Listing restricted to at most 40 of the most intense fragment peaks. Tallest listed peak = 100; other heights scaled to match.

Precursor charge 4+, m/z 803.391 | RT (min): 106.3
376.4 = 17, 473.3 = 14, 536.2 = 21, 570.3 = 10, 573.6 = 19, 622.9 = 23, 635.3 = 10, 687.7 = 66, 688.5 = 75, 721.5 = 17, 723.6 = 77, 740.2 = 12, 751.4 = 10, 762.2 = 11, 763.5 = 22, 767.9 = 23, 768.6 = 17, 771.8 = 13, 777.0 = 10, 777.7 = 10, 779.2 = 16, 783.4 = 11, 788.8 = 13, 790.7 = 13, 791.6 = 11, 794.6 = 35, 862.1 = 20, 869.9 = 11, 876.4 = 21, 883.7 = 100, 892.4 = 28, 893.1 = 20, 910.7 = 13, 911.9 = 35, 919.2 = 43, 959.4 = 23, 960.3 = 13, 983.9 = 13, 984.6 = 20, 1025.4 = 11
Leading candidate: [TMT6plex]-N[Deamidated]GWEEIGEVDENYAPIHTYQVC[Carbamidomethyl]K[TMT6plex] (prob. 80%)
Labelled peaks: y1 376.4, y2 536.2, b3-H2O 570.3, y3 635.3, y9++ 687.7, y10++ 723.6, y4 763.5, y12++ 862.1, b13++ 883.7, b14++ 919.2, b6 959.4, b6 isotope 960.3, y14++ 983.9

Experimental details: Sample origin: Mus musculus. Cleavage enzyme: trypsin. Peptide fragmentation: CID. Fragment masses are of low resolution, good to about 0.5 m/z.